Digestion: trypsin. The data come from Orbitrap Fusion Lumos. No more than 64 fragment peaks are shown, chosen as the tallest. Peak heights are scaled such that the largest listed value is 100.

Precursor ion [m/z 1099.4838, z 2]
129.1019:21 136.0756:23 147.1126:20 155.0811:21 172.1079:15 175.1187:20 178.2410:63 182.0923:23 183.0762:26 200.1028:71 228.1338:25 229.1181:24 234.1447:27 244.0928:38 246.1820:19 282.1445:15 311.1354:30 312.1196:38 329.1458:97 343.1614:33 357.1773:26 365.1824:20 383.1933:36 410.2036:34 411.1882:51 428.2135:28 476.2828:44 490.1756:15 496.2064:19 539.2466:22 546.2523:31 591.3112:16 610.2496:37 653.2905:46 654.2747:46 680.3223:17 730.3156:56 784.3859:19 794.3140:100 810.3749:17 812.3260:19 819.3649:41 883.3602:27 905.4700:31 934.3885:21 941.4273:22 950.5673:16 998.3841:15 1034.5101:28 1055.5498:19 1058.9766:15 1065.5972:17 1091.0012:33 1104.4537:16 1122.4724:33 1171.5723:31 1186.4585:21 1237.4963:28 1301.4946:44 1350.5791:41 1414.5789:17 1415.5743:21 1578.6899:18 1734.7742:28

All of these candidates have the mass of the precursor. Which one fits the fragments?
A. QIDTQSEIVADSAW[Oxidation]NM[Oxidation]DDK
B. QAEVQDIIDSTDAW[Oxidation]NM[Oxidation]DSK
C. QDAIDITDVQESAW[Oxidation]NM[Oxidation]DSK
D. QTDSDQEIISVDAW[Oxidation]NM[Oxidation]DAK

Option: B; peptide: QAEVQDIIDSTDAW[Oxidation]NM[Oxidation]DSK.

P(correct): 90%
Identified fragments: 129.1019 is y1-H2O, 147.1126 is y1, 172.1079 is a2, 182.0923 is b2-H2O, 183.0762 is b2-NH3, 200.1028 is b2, 228.1338 is int. VQ, 229.1181 is int. EV, 234.1447 is y2, 244.0928 is int. QD, 311.1354 is b3-H2O, 312.1196 is b3-NH3, 329.1458 is b3, 343.1614 is int. VQD, 357.1773 is int. EVQ, 410.2036 is b4-H2O, 411.1882 is b4-NH3, 428.2135 is b4, 496.2064 is y4, 539.2466 is b5-NH3, 546.2523 is y5-CH4SO, 610.2496 is y5, 653.2905 is b6-H2O, 654.2747 is b6-NH3, 784.3859 is b7, 794.3140 is y6-H2O, 812.3260 is y6, 819.3649 is y7-CH4SO, 883.3602 is y7, 934.3885 is y8-CH4SO, 998.3841 is y8, 1122.4724 is y10-CH4SO, 1186.4585 is y10, 1237.4963 is y11-CH4SO, 1301.4946 is y11, 1350.5791 is y12-CH4SO, 1414.5789 is y12, 1415.5743 is y12 iso1, 1578.6899 is y14-CH4SO